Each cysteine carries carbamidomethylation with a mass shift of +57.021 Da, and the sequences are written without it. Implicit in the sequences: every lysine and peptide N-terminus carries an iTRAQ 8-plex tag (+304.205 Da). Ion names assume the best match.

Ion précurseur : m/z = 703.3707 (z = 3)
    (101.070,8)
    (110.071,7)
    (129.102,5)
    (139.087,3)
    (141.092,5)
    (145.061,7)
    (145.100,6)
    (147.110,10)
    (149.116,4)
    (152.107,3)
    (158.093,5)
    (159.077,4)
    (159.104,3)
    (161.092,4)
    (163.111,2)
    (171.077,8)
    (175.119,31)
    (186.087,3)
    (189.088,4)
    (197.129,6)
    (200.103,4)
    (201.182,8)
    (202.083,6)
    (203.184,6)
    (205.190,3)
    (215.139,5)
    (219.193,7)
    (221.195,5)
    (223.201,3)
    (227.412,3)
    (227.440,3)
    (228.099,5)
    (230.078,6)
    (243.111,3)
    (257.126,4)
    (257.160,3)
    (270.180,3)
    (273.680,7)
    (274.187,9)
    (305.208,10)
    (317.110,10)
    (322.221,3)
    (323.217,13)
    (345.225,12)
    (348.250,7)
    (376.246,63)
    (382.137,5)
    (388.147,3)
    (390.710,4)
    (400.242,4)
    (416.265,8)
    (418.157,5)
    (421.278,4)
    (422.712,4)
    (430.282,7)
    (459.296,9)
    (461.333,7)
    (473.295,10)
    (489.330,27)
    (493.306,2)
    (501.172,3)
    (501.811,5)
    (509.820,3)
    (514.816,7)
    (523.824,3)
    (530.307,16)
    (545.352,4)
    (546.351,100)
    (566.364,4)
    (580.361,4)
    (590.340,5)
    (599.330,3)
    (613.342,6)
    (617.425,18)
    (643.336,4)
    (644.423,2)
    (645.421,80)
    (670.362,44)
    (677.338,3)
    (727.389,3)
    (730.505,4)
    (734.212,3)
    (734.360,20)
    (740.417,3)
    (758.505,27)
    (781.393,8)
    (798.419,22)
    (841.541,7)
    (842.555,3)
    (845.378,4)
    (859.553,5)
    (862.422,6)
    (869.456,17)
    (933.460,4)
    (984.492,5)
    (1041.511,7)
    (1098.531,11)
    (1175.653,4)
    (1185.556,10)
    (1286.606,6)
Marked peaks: {"y_1 +R": 175.12, "y_2 +V": 274.19, "y_3 +A": 345.23, "y_4 +A": 416.27, "y_5 +N": 530.31, "y_6 +M(ox)": 677.34, "y_7 +G": 734.36, "y_8 +Q": 862.42, "y_9 +A": 933.46, "b_1 +A": 376.25, "b_2 +I": 489.33, "b_3 +G": 546.35, "b_4 +V": 645.42, "b_5 +L": 758.51, "b_6 +T": 859.55, "b_10": 1175.65, "y_1-17": 158.09, "y_2-17": 257.16, "y_6-64": 613.34, "y_7-64": 670.36, "y_8-64": 798.42, "y_8-17": 845.38, "y_9-64": 869.46, "y_11-64": 1041.51, "y_12-64": 1098.53, "y_13-64": 1185.56, "y_14-64": 1286.61, "b_6-18": 841.54, "a_1": 348.25, "a_2": 461.33, "a_4": 617.43, "internal SG": 145.06, "internal TS-28": 161.09, "internal TS-18": 171.08, "internal QG": 186.09, "internal TS": 189.09, "internal LT-18": 197.13, "internal AQ": 200.10, "internal SGG": 202.08, "internal LT": 215.14, "internal GGD": 230.08, "internal AQG": 257.13, "internal IGV": 270.18, "internal SGGD": 317.11, "Imm-Q": 101.07}
Assignment: AIGVLTSGGDAQGM(ox)NAAVR
Certainty: 99%
Elemental formula: C80[13C]7H150N27[15N]O30S; Calculated monoisotopic mass: 2107.0999 Da; Error: -4.5 ppm; Bonds covered: 15 of 18; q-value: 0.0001; Neutral mass: 2107.090 Da

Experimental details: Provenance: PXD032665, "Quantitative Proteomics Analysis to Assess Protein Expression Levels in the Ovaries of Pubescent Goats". The sample was obtained from Capra hircus. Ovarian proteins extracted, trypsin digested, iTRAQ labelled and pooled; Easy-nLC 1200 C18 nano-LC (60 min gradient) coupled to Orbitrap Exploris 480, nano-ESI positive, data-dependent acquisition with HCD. Conditions of this sample: strain: Anhui white goat; material: ovary; itraq mix: prepubertal and pubertal ovaries. The protease here was trypsin.